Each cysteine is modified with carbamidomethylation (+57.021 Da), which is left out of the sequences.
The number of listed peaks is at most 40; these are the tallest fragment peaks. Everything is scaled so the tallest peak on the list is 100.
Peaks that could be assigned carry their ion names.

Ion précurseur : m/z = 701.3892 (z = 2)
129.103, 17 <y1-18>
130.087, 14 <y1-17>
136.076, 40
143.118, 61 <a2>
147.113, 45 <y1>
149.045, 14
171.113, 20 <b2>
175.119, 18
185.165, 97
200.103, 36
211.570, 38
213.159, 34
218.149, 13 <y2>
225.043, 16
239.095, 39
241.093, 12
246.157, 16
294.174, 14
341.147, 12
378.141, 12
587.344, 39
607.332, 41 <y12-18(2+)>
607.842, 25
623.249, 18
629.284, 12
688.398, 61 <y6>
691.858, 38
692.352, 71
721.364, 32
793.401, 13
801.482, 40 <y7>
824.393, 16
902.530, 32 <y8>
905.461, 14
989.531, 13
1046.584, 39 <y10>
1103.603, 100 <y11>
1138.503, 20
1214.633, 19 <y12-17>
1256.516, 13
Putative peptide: AVQGGSTLTQQLAK (prob. 0.99)
Mods: none
Explained intensity: 41%
Cleavages seen: 8 of 13
From protein: Penicillin-binding protein, 1A family (BruAb1_0114, Q57FQ4)
Protein positions: 177-190
Taxon: Brucella abortus
Stretches of unproven order: A1-V2, G5-S6, T9-L12

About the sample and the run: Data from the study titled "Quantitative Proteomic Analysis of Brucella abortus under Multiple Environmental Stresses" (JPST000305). The biological material was derived from Brucella abortus. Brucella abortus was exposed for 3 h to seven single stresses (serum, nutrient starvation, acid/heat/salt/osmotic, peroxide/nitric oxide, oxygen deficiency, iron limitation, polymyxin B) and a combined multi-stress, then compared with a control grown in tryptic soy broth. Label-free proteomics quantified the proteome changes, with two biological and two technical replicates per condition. The digest was prepared with trypsin. Spectra were acquired on Q Exactive.